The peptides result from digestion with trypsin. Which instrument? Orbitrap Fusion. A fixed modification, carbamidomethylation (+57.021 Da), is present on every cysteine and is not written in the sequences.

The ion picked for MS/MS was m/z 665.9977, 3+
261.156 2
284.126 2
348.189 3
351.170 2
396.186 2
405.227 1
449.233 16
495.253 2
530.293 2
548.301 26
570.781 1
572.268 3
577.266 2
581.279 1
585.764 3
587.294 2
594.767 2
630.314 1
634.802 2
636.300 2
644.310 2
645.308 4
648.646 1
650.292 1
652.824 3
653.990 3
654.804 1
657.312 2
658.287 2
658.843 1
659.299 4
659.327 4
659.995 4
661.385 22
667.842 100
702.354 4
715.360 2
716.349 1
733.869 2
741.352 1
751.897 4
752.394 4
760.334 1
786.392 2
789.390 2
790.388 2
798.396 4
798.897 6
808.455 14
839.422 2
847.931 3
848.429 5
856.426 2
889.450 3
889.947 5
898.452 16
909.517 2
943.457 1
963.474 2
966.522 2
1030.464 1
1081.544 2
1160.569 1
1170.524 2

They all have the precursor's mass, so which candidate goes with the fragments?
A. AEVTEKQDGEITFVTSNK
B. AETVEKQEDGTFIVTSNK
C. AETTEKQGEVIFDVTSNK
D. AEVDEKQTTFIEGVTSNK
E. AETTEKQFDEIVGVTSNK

Candidate B, AETVEKQEDGTFIVTSNK. In terms of matched b and y ions, the counts are 9 for A, 15 for B, 6 for C, 5 for D and 6 for E.

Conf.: 0.90
Other candidates: AETIDKQEDGTFIVTSNK 0.10
Fragment ions, taking the likeliest candidate: y2 at 261.156, y3 at 348.189, y4 at 449.233, y5 at 548.301, y6 at 661.385, y7 at 808.455, y9 at 966.522, y10 at 1081.544, y13 2+ at 733.869, y14 2+ at 798.396, y15 2+ at 847.931, y16 2+ at 898.452, b7 at 786.392, b9 at 1030.464, b11 2+ at 594.767, y5-H2O at 530.293, y14-H2O 2+ at 789.390, y15-NH3 2+ at 839.422, y16-H2O 2+ at 889.450, y16-NH3 2+ at 889.947, b3-H2O at 284.126, b11-H2O at 1170.524, b11-H2O 2+ at 585.764, b12-H2O 2+ at 659.299, precursor-H2O 3+ at 659.995, y14 2+ iso1 at 798.897, y15 2+ iso1 at 848.429